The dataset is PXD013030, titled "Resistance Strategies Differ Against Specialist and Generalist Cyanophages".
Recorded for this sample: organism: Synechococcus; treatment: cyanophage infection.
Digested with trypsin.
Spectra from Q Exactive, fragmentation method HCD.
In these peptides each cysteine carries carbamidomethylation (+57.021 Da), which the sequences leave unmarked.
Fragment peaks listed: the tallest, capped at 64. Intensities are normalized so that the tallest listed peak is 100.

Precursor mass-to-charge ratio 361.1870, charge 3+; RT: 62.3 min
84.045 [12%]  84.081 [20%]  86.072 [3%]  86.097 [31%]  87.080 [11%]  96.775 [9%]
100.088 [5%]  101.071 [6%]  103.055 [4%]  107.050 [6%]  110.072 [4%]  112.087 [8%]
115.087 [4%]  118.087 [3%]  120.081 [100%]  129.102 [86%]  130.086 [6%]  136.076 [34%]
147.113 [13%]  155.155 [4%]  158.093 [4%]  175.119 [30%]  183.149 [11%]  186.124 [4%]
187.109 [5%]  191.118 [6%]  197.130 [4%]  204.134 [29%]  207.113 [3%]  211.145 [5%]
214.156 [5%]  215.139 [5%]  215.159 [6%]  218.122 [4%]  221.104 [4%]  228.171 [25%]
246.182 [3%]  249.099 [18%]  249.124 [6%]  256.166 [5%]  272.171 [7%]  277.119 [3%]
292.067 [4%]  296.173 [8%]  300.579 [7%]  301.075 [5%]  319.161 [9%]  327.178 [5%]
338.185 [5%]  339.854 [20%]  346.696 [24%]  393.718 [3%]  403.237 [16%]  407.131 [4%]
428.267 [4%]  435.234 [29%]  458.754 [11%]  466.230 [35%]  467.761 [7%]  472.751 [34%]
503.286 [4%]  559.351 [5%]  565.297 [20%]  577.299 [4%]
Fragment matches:
175.119: y1 +R
272.171: y2 +P
428.267: y3 +R
296.173: y4^2 +Y
346.696: y5^2 +T
403.237: y6^2 +L
467.761: y7^2 +E
158.093: y1-NH3
338.185: y5-NH3^2
458.754: y7-H2O^2
339.854: precursor-CH4SO^3
84.045: E-H2O immonium
86.097: L/I immonium
112.087: R-NH3 immonium
136.076: Y immonium
Best hit: M(ox)ELTYRPR (99%)
Theoretical neutral mass: 1080.5386 Da
Precursor mass error: +0.5 ppm
Matched intensity: 27%
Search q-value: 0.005
Residues whose order the peaks leave open: none